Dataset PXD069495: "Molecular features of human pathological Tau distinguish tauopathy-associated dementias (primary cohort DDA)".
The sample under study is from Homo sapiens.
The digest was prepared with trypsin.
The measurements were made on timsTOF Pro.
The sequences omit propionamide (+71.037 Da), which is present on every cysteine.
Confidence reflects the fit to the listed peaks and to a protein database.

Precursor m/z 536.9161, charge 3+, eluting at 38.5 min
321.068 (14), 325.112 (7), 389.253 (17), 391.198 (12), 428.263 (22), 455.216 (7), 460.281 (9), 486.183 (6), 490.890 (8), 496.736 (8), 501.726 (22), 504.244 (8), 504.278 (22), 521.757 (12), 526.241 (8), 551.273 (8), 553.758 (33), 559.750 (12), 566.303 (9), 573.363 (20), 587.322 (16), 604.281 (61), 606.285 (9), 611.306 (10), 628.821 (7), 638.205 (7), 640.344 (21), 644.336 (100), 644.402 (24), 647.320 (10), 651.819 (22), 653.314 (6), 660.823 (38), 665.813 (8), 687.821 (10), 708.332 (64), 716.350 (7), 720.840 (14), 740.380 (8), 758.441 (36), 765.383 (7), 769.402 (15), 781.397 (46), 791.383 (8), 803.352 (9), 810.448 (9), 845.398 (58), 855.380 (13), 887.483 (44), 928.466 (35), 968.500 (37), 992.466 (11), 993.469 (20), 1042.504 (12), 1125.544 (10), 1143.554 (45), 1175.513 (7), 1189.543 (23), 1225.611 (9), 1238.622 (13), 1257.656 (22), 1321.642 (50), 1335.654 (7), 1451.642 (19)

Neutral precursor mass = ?
Applying (m/z − 1.00728) × 3 yields 1607.726 Da.

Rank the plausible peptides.
NCLTNFHGM(+15.99)DLTR, 0.99

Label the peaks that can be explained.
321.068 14 ?
325.112 7 ?
389.253 17 y3
391.198 12 ?
428.263 22 ?
455.216 7 ?
460.281 9 ?
486.183 6 ?
490.890 8 ?
496.736 8 y8++
501.726 22 ?
504.244 8 ?
504.278 22 y4
521.757 12 y9-CH4SO++
526.241 8 ?
551.273 8 ?
553.758 33 y9++
559.750 12 ?
566.303 9 ?
573.363 20 ?
587.322 16 ?
604.281 61 y10++
606.285 9 ?
611.306 10 ?
628.821 7 y11-CH4SO++
638.205 7 ?
640.344 21 ?
644.336 100 y6-CH4SO
644.402 24 ?
647.320 10 ?
651.819 22 y11-H2O++
653.314 6 ?
660.823 38 y11++
665.813 8 ?
687.821 10 ?
708.332 64 y6
716.350 7 ?
720.840 14 ?
740.380 8 ?
758.441 36 ?
765.383 7 ?
769.402 15 ?
781.397 46 y7-CH4SO
791.383 8 ?
803.352 9 ?
810.448 9 ?
845.398 58 y7
855.380 13 ?
887.483 44 ?
928.466 35 y8-CH4SO
968.500 37 ?
992.466 11 y8
993.469 20 ?
1042.504 12 y9-CH4SO
1125.544 10 ?
1143.554 45 y10-CH4SO
1175.513 7 ?
1189.543 23 y10-H2O
1225.611 9 ?
1238.622 13 ?
1257.656 22 ?
1321.642 50 ?
1335.654 7 ?
1451.642 19 ?

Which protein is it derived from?
Small ribosomal subunit protein eS1 (RPS3A, P61247), residues 95 to 107.

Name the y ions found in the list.
y3, y4, y6, y7, y8, y9, y10 and y11.

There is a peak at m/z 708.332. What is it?
At m/z 708.332: y6, corresponding to the last 6 residues (GMDLTR), charge 1+.